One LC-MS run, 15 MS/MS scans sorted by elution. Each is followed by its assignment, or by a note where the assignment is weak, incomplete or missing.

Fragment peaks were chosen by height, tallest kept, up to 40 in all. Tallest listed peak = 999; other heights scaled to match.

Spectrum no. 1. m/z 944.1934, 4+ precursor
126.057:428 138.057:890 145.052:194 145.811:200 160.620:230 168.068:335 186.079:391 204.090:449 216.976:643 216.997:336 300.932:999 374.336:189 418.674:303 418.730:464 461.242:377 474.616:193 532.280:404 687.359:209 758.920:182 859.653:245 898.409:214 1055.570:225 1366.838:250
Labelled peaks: no ion series assigned
ID: unassigned

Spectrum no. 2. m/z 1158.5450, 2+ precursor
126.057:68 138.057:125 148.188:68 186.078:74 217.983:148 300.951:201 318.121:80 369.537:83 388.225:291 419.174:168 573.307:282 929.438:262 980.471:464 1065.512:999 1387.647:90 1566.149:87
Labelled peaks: no ion series assigned
ID: no reliable match

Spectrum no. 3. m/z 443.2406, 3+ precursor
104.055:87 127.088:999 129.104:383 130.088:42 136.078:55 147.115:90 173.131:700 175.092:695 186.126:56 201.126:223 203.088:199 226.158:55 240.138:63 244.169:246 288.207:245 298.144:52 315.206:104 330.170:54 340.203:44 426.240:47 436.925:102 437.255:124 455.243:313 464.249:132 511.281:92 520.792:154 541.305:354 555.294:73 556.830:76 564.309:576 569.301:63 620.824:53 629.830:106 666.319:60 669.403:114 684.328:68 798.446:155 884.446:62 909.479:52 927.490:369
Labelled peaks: 147.115 [y(1)], 130.088 [y(1)-NH3], 136.078 [immonium Y]
ID: LKDADYKEAFK (0.40); else anything else (0.60)

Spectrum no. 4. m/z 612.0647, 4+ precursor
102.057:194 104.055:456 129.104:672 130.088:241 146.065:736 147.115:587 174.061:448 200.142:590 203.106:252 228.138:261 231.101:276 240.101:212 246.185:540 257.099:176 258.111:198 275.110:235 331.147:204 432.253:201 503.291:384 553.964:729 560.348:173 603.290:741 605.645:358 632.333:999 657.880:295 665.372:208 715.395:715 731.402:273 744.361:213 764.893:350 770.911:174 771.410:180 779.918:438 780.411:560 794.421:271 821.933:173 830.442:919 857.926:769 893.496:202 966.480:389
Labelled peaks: 147.115 [y(1)], 503.291 [y(4)], 632.333 [y(5)], 731.402 [y(6)], 228.138 [b(2)], 764.893 [b(13)(2+)], 857.926 [b(15)(2+)], 129.104 [y(1)-H2O], 130.088 [y(1)-NH3], 200.142 [a(2)], 102.057 [immonium E]
ID: NLTVEKQDREVTDADVEENIK (0.90)
Cleavages seen: 6 of 20
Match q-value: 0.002

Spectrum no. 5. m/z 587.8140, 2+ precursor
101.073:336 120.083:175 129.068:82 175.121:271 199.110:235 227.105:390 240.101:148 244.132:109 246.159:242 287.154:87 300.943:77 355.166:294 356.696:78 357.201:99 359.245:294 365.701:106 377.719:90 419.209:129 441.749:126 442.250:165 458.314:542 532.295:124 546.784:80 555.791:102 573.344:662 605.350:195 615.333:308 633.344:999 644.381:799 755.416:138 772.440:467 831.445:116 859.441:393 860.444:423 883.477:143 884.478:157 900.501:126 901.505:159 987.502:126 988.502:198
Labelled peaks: no ion series assigned
ID: unknown

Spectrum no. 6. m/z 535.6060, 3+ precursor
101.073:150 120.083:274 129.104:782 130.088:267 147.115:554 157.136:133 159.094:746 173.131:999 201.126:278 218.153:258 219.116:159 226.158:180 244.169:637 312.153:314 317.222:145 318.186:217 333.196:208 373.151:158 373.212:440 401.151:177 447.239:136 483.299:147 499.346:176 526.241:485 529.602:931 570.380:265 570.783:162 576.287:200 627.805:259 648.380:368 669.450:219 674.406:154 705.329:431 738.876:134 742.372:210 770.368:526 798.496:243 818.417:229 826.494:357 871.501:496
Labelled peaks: 147.115 [y(1)], 333.196 [y(2)], 447.239 [y(3)], 576.287 [y(4)], 705.329 [y(5)], 818.417 [y(6)], 738.876 [y(13)(2+)], 129.104 [y(1)-H2O], 130.088 [y(1)-NH3], 526.241 [b(6)-NH3], 312.153 [b(7)-NH3(2+)], 770.368 [b(8)-NH3], 570.783 [b(11)-H2O(2+)], 627.805 [b(12)-H2O(2+)], 101.073 [a(1)], 529.602 [p-H2O(3+)], 120.083 [immonium F], 159.094 [immonium W]
ID: QGSGRGPFLEENWK (0.99)
Cleavages seen: 7 of 13
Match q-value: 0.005

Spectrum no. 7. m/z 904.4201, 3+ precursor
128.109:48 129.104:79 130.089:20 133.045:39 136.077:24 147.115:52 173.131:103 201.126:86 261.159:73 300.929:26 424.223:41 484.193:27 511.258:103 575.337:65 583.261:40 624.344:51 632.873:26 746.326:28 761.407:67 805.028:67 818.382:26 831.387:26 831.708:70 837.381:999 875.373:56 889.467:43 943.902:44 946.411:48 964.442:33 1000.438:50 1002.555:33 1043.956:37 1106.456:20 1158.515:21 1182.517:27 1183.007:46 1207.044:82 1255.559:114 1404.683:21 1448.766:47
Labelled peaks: no ion series assigned
ID: no confident match

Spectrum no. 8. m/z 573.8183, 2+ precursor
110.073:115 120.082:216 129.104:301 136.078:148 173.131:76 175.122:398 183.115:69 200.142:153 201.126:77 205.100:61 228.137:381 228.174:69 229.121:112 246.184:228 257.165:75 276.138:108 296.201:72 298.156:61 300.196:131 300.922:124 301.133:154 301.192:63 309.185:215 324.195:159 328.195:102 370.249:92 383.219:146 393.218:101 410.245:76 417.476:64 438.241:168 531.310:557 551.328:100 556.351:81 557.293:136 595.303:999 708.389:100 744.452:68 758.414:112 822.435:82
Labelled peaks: no ion series assigned
ID: none found

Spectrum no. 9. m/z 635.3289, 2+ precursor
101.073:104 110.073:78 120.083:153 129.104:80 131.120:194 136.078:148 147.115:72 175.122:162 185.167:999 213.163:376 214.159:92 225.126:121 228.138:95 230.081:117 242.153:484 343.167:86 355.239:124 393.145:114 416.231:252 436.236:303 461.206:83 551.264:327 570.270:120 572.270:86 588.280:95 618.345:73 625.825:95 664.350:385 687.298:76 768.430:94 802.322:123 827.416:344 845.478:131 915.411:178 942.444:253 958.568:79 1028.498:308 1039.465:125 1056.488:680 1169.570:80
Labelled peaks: no ion series assigned
ID: none found

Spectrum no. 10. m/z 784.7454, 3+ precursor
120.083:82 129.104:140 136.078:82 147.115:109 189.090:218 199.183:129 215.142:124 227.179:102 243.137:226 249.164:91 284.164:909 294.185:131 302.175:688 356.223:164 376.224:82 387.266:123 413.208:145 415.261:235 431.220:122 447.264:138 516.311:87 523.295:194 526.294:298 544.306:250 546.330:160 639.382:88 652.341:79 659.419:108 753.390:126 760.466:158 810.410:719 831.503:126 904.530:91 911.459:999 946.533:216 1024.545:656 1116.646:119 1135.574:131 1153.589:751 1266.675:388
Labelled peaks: no ion series assigned
ID: no peptide assigned

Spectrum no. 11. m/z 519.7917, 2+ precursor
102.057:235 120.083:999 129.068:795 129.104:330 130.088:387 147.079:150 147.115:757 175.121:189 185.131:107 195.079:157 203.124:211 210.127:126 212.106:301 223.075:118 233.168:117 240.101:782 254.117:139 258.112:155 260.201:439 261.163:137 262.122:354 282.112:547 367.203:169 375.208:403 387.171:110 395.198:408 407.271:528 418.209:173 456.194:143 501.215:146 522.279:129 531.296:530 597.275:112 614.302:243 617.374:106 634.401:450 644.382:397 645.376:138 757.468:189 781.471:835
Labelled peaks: 147.115 [y(1)], 260.201 [y(2)], 407.271 [y(3)], 634.401 [y(5)], 781.471 [y(6)], 258.112 [b(2)], 129.104 [y(1)-H2O], 130.088 [y(1)-NH3], 617.374 [y(5)-NH3], 240.101 [b(2)-H2O], 387.171 [b(3)-H2O], 501.215 [b(4)-H2O], 614.302 [b(5)-H2O], 102.057 [a(1)], 233.168 [int. LF-CO], 261.163 [int. LF], 262.122 [int. FN], 375.208 [int. FNL], 522.279 [int. FNLF], 120.083 [immonium F]
ID: EQFNLFIK (0.90)
Cleavages seen: 5 of 7
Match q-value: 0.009

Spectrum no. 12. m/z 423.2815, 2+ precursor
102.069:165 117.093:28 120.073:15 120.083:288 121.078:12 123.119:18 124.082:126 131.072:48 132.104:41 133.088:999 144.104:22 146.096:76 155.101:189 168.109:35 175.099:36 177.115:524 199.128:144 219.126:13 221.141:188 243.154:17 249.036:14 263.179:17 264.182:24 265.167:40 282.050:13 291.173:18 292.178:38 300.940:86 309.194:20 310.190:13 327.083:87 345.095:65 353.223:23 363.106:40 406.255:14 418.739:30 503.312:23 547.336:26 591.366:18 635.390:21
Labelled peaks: no ion series assigned
ID: not identified

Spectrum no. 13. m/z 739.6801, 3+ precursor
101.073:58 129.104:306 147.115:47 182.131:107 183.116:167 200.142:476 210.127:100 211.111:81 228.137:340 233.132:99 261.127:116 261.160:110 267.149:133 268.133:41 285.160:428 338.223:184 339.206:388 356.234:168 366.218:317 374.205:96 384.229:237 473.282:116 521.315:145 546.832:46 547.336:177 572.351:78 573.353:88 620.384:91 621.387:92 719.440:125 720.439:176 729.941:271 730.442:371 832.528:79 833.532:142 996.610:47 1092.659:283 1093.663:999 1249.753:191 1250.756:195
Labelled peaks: no ion series assigned
ID: none found

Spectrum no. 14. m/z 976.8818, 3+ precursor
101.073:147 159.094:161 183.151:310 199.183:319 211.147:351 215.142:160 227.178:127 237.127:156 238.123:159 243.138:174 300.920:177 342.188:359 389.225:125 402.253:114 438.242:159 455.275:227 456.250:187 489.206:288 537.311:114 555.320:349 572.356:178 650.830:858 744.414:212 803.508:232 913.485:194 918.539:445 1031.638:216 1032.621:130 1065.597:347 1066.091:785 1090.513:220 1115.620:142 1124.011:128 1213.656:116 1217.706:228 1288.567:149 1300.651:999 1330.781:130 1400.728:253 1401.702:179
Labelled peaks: no ion series assigned
ID: no confident match

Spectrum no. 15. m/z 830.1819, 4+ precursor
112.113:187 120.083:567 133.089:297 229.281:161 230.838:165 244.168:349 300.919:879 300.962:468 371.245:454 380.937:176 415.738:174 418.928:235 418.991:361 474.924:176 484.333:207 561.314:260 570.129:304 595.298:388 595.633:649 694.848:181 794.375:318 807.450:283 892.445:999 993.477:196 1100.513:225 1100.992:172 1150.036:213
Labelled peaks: no ion series assigned
ID: unidentified

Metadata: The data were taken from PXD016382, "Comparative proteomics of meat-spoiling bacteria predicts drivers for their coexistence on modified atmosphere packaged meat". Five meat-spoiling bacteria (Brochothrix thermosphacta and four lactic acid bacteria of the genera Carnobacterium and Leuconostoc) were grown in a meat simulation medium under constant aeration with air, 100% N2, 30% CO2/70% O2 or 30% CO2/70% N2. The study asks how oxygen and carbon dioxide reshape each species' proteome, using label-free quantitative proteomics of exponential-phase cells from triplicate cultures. Digested with trypsin. Instrument = Q Exactive HF-X; fragmentation = HCD.